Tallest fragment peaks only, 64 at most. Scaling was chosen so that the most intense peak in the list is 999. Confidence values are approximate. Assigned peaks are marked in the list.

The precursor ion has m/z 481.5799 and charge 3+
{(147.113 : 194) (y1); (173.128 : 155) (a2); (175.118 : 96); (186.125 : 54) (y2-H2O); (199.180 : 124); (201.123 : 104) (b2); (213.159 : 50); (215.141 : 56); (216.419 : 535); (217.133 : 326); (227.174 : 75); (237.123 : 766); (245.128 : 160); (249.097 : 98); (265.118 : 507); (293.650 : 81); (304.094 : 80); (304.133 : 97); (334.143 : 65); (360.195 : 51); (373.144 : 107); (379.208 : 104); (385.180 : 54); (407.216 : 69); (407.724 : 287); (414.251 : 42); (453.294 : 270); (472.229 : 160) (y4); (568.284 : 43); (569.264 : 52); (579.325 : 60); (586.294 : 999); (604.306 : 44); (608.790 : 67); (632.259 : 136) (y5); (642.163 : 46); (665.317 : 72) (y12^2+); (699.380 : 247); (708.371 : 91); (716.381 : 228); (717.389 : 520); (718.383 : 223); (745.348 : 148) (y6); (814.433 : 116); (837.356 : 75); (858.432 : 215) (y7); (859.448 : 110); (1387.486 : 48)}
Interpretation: ISGNNVIIC[+57.0215]HMGK, probability 90%
Modified residues: carbamidomethylation on C9
Error: +0.6 ppm
Measured neutral mass: 1441.718 Da
Stretches of unproven order: G3-V6, H10-G12

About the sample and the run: organism=Bos taurus. Recorded for this sample: material: anterior pituitary; treatment: high plane of nutrition; time: 21 weeks of age. Proteins were proteolysed with trypsin. The fragmentation method was HCD, and the measurements were made on Q Exactive HF.